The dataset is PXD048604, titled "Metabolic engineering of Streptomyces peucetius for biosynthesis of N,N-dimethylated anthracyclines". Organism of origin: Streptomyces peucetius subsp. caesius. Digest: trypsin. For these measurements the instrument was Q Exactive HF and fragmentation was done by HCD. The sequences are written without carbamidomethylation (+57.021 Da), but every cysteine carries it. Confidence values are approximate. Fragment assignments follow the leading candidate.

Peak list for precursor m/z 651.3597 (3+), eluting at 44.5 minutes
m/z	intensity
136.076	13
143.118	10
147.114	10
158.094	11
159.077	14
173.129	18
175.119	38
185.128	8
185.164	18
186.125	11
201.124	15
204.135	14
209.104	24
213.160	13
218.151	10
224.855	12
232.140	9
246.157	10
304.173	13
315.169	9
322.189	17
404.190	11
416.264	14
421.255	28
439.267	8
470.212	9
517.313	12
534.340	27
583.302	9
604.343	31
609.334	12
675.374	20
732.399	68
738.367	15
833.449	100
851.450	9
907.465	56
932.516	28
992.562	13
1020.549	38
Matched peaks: [(833.449, "y9"), (732.399, "y8"), (907.465, "b9"), (1020.549, "b10"), (175.119, "y1"), (604.343, "y6"), (421.255, "b4"), (932.516, "y10"), (534.340, "b5"), (209.104, "b2"), (675.374, "y7"), (173.129, "int LS-CO"), (185.164, "int LV-CO"), (322.189, "b3"), (201.124, "int LS"), (159.077, "int TG"), (416.264, "y4"), (304.173, "b3-H2O"), (213.160, "int LV"), (517.313, "y5"), (609.334, "y13++"), (158.094, "y1-NH3"), (246.157, "y2"), (315.169, "int LSN"), (185.128, "int AL")]
Peptide call: HALVLSNDGLVTGASTGLAR
How sure: 0.99
Elemental formula: C83H142N26O28
Calculated monoisotopic mass: 1951.0487 Da
Error: +4.4 ppm
Matched intensity: 80%
Neutral mass: 1951.057 Da
Residues whose order the peaks leave open: H1-A2, S6-N7, D8-G9, G17-L18